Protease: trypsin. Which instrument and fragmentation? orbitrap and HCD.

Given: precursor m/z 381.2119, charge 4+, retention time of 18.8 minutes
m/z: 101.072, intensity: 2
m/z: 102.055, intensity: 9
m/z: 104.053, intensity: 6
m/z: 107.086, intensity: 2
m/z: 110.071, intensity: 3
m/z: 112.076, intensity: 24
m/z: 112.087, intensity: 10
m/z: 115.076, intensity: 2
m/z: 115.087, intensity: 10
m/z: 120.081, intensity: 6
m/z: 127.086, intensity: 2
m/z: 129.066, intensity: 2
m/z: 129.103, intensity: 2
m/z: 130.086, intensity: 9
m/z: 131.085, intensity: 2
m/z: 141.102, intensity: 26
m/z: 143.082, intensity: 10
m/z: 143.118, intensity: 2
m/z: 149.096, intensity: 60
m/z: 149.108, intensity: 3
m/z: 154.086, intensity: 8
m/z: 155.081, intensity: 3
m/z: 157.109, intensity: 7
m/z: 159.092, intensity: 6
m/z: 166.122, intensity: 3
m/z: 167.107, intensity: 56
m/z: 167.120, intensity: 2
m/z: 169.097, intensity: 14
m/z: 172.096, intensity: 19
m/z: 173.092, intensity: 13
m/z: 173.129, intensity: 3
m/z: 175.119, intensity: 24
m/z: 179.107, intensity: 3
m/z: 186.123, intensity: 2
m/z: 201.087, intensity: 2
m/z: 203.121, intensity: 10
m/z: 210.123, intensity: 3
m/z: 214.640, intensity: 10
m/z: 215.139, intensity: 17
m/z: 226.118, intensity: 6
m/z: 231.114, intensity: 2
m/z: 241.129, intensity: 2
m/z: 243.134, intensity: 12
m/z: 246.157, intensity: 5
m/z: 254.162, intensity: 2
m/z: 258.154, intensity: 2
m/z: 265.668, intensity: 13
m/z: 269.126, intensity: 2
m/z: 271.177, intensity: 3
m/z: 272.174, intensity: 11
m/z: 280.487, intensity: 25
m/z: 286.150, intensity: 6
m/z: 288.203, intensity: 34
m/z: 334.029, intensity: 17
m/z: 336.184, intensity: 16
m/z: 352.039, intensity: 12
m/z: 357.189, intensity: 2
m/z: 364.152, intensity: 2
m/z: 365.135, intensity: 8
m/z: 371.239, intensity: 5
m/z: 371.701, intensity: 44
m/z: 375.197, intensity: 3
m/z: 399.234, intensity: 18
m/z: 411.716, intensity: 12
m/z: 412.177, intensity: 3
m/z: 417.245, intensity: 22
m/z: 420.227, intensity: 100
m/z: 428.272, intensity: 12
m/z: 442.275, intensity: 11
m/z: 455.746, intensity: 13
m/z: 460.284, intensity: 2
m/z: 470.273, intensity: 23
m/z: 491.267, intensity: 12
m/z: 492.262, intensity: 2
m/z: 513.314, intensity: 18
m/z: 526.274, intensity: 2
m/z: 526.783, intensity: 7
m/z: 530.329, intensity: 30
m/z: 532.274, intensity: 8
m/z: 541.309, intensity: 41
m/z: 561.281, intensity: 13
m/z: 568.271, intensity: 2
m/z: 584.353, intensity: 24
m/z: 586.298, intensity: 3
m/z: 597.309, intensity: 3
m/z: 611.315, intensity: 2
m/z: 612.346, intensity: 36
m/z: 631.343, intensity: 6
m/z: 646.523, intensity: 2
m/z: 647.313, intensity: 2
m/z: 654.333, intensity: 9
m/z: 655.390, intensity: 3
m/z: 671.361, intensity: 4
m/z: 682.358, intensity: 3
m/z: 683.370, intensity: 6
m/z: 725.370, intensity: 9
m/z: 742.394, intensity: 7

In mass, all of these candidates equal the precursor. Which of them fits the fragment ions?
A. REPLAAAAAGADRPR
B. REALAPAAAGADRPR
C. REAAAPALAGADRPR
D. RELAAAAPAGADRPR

Candidate D: RELAAAAPAGADRPR.

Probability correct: 99%
What each peak is:
mz,ion
101.072,int AG-28
102.055,E immonium
112.087,R-17 immonium
115.087,int AA-28
129.066,int AG
141.102,int AP-28
143.082,int AA
157.109,y_1-18
169.097,int AP
175.119,y_1
214.640,y_3^2+
215.139,int EL-28
226.118,int PAG
243.134,int EL
254.162,y_2-18
258.154,a_2
269.126,b_2-17
272.174,y_2
280.487,y_8^3+
286.150,b_2
336.184,y_6^2+
371.239,a_3
371.701,y_7^2+
399.234,b_3
411.716,y_8-17^2+
420.227,y_8^2+
428.272,y_3
442.275,a_4
455.746,y_9^2+
470.273,b_4
491.267,y_10^2+
513.314,a_5
526.274,y_4-17
526.783,y_11^2+
541.309,b_5
584.353,a_6
597.309,y_5-17
612.346,b_6
654.333,y_6-17
671.361,y_6
683.370,y_14^2+
725.370,y_7-17
742.394,y_7